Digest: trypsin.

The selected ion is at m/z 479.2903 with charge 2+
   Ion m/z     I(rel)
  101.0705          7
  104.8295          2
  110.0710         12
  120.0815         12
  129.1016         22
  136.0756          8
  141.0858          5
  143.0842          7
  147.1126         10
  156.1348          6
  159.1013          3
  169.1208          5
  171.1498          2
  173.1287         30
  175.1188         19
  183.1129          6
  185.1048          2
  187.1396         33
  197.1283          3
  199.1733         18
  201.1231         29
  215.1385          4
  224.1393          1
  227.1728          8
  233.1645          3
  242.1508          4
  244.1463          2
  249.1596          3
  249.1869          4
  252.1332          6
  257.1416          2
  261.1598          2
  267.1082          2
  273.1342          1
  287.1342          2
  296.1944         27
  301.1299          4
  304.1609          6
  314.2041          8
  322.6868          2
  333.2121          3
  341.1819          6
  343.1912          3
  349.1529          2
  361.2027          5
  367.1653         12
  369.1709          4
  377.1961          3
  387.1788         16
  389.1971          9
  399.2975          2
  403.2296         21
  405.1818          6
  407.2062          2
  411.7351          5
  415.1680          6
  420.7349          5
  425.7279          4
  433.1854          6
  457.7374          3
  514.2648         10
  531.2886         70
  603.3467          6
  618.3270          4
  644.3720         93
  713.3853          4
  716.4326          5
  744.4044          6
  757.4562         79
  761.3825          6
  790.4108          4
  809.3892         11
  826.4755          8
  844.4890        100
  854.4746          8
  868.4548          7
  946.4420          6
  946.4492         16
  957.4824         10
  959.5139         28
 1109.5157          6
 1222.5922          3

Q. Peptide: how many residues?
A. The peptide has 8 residues.

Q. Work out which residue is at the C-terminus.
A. Arginine [R].

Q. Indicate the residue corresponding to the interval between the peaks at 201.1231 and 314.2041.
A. The gap amounts to 113.0810; the matching residue is leucine or isoleucine (L/I) at residue mass 113.0841.

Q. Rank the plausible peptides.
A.
1) LSLLQVER (98%)

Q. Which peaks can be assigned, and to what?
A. imm Q = 101.0705, a2 = 173.1287, y1 = 175.1188, b2-H2O = 183.1129, b2 = 201.1231, int(LQ) = 242.1508, y4-H2O++ = 257.1416, y2-NH3 = 287.1342, b3-H2O = 296.1944, y2 = 304.1609, b3 = 314.2041, y5++ = 322.6868, y3 = 403.2296, y4-NH3 = 514.2648, y4 = 531.2886, y5 = 644.3720, y6 = 757.4562, y7-H2O = 826.4755, y7 = 844.4890

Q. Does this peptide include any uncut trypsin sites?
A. No site was missed.

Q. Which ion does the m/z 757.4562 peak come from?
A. m/z 757.4562 corresponds to y6, i.e. the last 6 residues (LLQVER), charge 1+.

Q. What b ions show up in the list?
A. b2 and b3.